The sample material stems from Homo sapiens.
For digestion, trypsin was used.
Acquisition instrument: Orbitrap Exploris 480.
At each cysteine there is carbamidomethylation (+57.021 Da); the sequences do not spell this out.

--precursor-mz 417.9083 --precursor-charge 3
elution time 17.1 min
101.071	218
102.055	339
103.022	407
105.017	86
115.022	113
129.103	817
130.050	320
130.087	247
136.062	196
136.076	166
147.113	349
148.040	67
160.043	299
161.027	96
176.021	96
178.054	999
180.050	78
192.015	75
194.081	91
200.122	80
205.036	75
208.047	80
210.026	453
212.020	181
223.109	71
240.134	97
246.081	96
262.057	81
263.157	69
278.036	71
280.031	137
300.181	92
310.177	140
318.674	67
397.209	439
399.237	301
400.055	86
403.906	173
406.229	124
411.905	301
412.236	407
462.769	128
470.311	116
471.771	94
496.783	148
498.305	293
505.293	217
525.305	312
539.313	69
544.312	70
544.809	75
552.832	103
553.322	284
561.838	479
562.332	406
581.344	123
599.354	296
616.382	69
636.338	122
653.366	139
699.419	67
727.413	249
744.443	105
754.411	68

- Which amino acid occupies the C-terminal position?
  Lysine, i.e. K.

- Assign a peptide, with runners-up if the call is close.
  (ac)-SIRVTQKSYK (prob. 0.99)

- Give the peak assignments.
  y1 147.113, y2 310.177, y3 397.209, y4 525.305, y4++ 263.157, y5 653.366, y6 754.411, y8++ 505.293, y9++ 561.838, b1 130.050, b3 399.237, b3++ 200.122, b4 498.305, b5 599.354, b5++ 300.181, b6 727.413, b8++ 471.771, y1-H2O 129.103, y1-NH3 130.087, y5-NH3 636.338, y5-NH3++ 318.674, y8-NH3++ 496.783, y9-H2O++ 552.832, y9-NH3++ 553.322, b5-H2O 581.344, b8-H2O++ 462.769, a1 102.055, a4 470.311, a6 699.419, precursor-H2O+++ 411.905, precursor-NH3+++ 412.236, immonium Q 101.071, immonium Y 136.076

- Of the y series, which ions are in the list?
  y1, y2, y3, y4, y5, y6, y8 and y9.

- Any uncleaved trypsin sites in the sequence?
  2 left uncut: after R3 and K7.